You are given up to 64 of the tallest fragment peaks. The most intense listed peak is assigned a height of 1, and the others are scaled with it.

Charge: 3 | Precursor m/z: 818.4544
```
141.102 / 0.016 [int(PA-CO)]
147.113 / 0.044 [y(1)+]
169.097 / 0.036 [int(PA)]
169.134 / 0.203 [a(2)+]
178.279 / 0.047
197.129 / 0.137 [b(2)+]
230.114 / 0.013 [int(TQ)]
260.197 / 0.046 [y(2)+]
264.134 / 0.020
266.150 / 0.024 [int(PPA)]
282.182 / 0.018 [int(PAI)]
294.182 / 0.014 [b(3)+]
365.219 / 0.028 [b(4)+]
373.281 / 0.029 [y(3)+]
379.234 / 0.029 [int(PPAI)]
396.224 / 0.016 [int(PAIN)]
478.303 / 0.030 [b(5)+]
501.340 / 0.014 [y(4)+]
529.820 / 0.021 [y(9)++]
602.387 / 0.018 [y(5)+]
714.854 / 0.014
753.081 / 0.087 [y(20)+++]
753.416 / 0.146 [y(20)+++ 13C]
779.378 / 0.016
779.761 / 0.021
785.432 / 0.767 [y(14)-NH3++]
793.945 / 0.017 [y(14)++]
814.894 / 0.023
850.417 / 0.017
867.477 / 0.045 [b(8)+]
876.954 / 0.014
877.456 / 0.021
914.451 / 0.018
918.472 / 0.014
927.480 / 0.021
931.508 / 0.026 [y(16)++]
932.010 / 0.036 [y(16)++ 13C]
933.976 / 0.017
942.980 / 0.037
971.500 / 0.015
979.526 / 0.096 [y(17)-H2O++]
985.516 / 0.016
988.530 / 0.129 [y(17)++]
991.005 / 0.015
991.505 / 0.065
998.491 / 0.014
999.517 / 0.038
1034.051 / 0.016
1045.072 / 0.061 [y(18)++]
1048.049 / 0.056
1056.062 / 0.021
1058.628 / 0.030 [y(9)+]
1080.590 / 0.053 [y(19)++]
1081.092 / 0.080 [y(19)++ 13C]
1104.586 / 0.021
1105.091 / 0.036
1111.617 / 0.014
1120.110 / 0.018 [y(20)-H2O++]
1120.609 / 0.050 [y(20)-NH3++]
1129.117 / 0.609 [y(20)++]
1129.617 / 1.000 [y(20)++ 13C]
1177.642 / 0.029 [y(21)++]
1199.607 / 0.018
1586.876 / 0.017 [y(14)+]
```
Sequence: VPPAINQFTQALDRQTATQLLK
Conf.: secure, 99%
Modified residues: none
Elemental formula: C109H181N31O33
Matched intensity: 86%
Bonds covered: 13 of 21
Neutral mass: 2452.341 Da
Stretches of unproven order: Q7-F8, T9-D13, R14-A17

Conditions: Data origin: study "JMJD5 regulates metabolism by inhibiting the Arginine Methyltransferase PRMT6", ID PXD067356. The study covers Homo sapiens and Mus musculus. Experimental condition: genotype: JMJD5 catalytically dead mutant. The proteins were cleaved with trypsin. Precursors were fragmented using HCD; instrument: Orbitrap Fusion Lumos.